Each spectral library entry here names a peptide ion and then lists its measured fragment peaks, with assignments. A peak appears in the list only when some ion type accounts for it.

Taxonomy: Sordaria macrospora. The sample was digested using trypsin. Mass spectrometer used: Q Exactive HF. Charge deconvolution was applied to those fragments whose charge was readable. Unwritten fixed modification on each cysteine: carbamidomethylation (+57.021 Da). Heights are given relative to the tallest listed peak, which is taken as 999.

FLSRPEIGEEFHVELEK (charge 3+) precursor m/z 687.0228
147.113	162	y1
233.165	236	a2
258.146	92	y2-18
261.157	117	b2
389.239	93	y3
518.284	129	y4
617.351	225	y5
730.390	213	b6
754.409	438	y6
835.913	330	b14(2+)
899.955	218	y15(2+)
1029.536	355	b9
1158.582	391	b10
1305.649	347	b11
1414.709	176	a12
1442.709	417	b12
1541.786	148	b13
1783.900	218	b15
1912.960	257	b16
2059.055	999	precursor
Match confidence: very strong

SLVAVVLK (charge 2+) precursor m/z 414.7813
60.045	21	a1
72.082	165	Imm-V
84.082	33	Imm-K-17
86.097	261	Imm-L/I
129.103	67	y1-18
130.087	22	y1-17
143.118	36	int VA-28
147.113	86	y1
171.113	87	int VA
171.149	26	int VV-28
173.129	999	a2
185.166	37	int LV-28
199.144	17	int VV
201.124	278	b2
213.160	24	int LV
242.187	22	y2-18
260.197	141	y2
270.182	234	int VAV
300.193	17	b3
341.256	36	y3-18
359.266	85	y3
369.250	90	int VAVV
383.265	65	int LVAV
458.334	64	y4
529.368	183	y5
628.441	274	y6
Match confidence: very strong